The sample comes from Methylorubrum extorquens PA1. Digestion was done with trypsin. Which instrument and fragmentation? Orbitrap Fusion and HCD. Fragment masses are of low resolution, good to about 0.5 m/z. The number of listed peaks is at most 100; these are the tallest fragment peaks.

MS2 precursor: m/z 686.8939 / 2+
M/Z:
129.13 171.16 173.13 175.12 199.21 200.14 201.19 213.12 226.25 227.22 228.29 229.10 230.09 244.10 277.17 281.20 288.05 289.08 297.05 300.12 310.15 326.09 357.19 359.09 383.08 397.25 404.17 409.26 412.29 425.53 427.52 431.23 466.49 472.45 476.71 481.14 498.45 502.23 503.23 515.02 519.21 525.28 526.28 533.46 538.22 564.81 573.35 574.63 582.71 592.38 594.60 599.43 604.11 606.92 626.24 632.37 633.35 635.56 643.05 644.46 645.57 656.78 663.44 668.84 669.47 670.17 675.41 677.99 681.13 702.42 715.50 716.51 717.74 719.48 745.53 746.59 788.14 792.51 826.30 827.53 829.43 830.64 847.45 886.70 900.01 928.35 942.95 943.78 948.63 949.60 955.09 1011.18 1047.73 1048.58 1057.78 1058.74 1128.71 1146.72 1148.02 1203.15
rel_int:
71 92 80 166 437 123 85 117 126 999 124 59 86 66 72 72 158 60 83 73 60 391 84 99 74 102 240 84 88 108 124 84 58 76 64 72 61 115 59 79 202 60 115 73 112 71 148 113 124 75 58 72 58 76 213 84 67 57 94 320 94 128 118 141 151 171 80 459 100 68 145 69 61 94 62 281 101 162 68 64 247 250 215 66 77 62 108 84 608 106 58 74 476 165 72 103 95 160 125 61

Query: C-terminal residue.
R (arginine).

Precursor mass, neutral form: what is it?
1371.773 Da. Working: subtract the proton mass 1.00728 from the m/z, then multiply by 2.

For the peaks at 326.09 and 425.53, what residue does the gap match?
The separation is 99.44, consistent with valine (V) at residue mass 99.07.

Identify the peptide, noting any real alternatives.
LLVVTTNLDTQR
Confidence: 99%

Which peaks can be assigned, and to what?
{"175.12": "y(1)", "199.21": "a(2)", "227.22": "b(2)", "326.09": "b(3)", "397.25": "a(4)", "404.17": "y(3)", "425.53": "b(4)", "498.45": "a(5)", "502.23": "y(4)-NH3", "519.21": "y(4)", "526.28": "b(5)", "599.43": "a(6)", "632.37": "y(5)", "677.99": "precursor-H2O^2", "746.59": "y(6)", "829.43": "y(7)-H2O", "847.45": "y(7)", "948.63": "y(8)", "949.60": "y(8) M+1", "1047.73": "y(9)", "1048.58": "y(9) M+1", "1128.71": "y(10)-H2O", "1146.72": "y(10)"}

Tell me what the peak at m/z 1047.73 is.
You are looking at y(9) at m/z 1047.73, which corresponds to the last 9 residues (VTTNLDTQR), charge 1+.

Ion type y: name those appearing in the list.
y1, y3, y4, y5, y6, y7, y8, y9 and y10.

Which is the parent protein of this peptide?
Patatin-like phospholipase (TK0001_0911, A0A2N9AJL7), residues 190 to 201; the same sequence is also encoded elsewhere (other genes: 1).